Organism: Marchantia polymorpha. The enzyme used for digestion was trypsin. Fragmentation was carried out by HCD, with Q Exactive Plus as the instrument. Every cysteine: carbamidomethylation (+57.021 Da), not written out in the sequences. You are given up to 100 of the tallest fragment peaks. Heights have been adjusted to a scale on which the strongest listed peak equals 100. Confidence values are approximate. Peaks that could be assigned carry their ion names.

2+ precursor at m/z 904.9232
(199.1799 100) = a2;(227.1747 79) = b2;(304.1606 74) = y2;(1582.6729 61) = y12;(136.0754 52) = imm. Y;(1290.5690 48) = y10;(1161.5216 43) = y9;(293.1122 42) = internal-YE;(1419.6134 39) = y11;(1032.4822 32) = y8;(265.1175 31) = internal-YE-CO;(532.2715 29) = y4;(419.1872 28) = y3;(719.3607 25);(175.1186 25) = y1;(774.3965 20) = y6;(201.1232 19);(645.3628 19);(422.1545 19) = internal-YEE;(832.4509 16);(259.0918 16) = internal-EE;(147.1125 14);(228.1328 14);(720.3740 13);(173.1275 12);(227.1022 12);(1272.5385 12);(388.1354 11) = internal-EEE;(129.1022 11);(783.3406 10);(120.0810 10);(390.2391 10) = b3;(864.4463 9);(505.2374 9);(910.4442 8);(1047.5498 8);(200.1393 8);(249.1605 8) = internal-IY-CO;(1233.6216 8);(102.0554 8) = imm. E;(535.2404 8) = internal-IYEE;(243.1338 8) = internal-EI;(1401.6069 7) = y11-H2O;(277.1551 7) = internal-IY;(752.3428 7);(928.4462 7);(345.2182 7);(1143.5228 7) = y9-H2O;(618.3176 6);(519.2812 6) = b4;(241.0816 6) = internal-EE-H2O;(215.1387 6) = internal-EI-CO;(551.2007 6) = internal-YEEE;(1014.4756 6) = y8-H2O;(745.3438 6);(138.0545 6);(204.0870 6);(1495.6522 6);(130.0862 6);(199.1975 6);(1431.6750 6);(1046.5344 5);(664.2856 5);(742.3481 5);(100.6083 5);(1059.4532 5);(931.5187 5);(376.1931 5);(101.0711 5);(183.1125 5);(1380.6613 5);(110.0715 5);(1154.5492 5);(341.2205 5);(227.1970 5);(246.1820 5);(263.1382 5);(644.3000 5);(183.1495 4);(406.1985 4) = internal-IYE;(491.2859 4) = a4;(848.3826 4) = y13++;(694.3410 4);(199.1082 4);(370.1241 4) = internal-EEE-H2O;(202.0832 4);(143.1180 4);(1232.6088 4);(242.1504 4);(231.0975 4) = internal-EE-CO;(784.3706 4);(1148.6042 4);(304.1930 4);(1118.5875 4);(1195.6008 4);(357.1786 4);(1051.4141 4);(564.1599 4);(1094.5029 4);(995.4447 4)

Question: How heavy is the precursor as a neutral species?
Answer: 1807.832 Da = 2 × (m/z − 1.00728).

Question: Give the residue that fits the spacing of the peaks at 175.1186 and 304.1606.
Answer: The spacing of 129.0420 matches glutamate (E), whose residue mass is 129.0426.

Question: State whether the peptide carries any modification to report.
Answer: Negative.

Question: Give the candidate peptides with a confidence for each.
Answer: IIYEEEEEEILDER
Estimated confidence: almost certain
Competing matches: n/a

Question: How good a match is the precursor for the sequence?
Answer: -2.5 ppm, based on a calculated m/z of 904.9255.